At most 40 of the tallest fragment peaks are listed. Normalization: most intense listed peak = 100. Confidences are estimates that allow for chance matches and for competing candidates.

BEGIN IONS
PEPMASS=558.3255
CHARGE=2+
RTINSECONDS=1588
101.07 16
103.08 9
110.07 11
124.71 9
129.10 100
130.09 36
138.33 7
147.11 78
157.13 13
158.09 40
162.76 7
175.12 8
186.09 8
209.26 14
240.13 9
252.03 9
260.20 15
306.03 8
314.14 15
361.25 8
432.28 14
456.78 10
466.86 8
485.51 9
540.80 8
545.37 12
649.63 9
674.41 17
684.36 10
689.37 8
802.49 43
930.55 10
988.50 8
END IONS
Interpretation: NAQKEIATLK [99%]
Modified residues: none
Elemental formula: C48H86N14O16
Mass error: +1.6 ppm
Bonds covered: 8 of 9
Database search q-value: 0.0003
Protein: Nucleoprotein TPR (TPR, P12270)
Location: 896-905
Peaks accounted for: y1-H2O (129.10) | y1 (147.11) | y7 (802.49) | a2 (158.09) | y1-NH3 (130.09) | y6 (674.41) | immonium Q (101.07) | y2 (260.20) | b3 (314.14) | y4 (432.28) | y5 (545.37) | y8 (930.55) | b6 (684.36) | y8-H2O++ (456.78) | y3 (361.25) | b2 (186.09)

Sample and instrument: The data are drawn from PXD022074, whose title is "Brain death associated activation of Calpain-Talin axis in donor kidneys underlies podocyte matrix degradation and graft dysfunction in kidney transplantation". Organism of origin: Homo sapiens. The sample: run type: fraction series; material: kidney cortex biopsy, pooled; fraction: gel slice 04. Proteins were proteolysed with trypsin. Tandem mass spectra were obtained on Q Exactive HF.